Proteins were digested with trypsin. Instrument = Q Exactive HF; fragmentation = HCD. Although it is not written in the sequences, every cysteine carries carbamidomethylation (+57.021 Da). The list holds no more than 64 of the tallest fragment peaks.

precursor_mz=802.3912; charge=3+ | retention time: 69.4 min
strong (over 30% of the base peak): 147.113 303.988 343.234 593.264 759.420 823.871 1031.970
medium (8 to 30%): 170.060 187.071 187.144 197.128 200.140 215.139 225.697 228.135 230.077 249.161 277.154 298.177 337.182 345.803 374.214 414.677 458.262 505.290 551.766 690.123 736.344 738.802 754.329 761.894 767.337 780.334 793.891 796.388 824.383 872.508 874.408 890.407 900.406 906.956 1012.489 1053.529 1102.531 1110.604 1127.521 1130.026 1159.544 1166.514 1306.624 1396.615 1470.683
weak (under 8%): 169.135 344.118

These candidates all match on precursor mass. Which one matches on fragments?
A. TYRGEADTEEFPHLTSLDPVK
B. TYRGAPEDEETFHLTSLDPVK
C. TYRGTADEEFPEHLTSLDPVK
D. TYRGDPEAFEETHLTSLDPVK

TYRGDPEAFEETHLTSLDPVK, labeled D. b and y ions that find a matching peak: 12 for A, 13 for B, 12 for C and 18 for D.

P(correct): 99%
Ions assigned: 147.113 = y1 | 169.135 = internal-PV-CO | 187.144 = internal-LT-CO | 197.128 = internal-PV | 215.139 = internal-LT | 343.234 = y3 | 458.262 = y4 | 505.290 = y9++ | 593.264 = b5 | 759.420 = y7 | 767.337 = b13++ | 793.891 = y14++ | 796.388 = p-H2O+++ | 823.871 = b14++ | 872.508 = y8 | 874.408 = b15++ | 890.407 = b8 | 906.956 = y16++ | 1031.970 = b18++ | 1110.604 = y10 | 1130.026 = b20++ | 1166.514 = b10 | 1396.615 = b12